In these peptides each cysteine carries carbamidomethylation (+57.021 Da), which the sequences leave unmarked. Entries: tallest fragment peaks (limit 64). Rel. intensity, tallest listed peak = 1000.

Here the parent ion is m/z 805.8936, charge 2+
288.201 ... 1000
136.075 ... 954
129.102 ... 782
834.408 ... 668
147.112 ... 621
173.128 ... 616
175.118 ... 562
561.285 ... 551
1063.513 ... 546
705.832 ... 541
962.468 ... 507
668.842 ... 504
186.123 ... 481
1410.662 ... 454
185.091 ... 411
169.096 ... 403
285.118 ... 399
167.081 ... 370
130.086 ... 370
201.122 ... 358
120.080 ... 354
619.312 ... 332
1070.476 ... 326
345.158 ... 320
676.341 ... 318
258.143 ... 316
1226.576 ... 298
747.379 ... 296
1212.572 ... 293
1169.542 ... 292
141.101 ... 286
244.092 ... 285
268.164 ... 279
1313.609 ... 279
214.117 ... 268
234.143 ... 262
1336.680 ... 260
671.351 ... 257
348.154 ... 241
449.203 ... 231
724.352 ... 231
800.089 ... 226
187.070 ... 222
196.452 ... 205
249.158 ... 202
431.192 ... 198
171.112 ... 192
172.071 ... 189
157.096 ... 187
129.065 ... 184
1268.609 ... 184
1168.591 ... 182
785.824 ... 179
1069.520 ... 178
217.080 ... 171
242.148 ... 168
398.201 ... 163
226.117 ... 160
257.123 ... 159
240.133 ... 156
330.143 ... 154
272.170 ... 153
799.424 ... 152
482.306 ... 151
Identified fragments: {"175.118": "y1", "288.201": "y2", "676.341": "y6", "747.379": "y7", "834.408": "y8", "962.468": "y9", "1063.513": "y10", "1226.576": "y11", "1313.609": "y12", "1410.662": "y13", "705.832": "y13++", "201.122": "b2", "173.128": "a2", "214.117": "int AAA", "330.143": "int PSY-H2O", "345.158": "int AAAM", "348.154": "int PSY", "431.192": "int AMDL", "449.203": "int PSYT", "136.075": "Imm-Y"}
Interpretation: TVPSYTQSAAAMDLR (0.99)
Mods: none
Elemental formula: C68H111N19O24S
Monoisotopic mass: 1609.7770 Da
Intensity explained: 41%
Backbone bonds with an ion: 10 of 14
Species: Sparus aurata
Measured neutral mass: 1609.773 Da

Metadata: The sample derives from Sparus aurata. Digestion enzyme: trypsin. Source instrument: Q Exactive.